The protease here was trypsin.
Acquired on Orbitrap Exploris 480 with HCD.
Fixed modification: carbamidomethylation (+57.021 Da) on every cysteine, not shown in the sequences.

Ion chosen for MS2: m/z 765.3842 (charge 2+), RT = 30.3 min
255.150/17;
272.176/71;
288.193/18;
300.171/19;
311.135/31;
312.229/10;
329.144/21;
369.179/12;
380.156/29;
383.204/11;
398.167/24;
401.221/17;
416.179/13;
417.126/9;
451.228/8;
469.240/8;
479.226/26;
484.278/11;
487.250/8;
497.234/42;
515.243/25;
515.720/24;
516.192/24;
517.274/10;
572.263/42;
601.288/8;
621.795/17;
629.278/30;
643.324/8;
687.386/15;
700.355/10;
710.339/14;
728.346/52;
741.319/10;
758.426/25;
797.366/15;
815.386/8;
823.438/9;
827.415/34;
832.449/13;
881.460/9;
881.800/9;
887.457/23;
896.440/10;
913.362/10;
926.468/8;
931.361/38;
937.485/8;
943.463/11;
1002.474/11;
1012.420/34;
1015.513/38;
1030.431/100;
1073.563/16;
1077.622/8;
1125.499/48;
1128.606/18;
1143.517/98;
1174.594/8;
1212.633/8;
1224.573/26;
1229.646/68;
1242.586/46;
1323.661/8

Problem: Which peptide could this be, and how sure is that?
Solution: EAQSVN[Deamidated]EGDVLVVLG
Conf.: very likely, 90%

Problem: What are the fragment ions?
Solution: {"y3": 288.193, "b3-H2O": 311.135, "VLV internal": 312.229, "b3": 329.144, "b4-H2O": 398.167, "b4": 416.179, "N[Deamidated]EGD internal": 417.126, "a5": 487.250, "b5-H2O": 497.234, "b5": 515.243, "b7-H2O": 741.319, "b9-H2O": 913.362, "b9": 931.361, "b10-H2O": 1012.420, "y10": 1015.513, "b10": 1030.431, "b11-H2O": 1125.499, "b11": 1143.517, "b12-H2O": 1224.573, "b12": 1242.586, "b13-H2O": 1323.661}

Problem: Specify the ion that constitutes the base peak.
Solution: It is b10 at m/z 1030.431: the first 10 residues (EAQSVNEGDV), charge 1+.

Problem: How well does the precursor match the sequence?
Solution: Theoretical m/z 765.3883; mass error -5.4 ppm.

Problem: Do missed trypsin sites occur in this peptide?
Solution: No missed cleavages.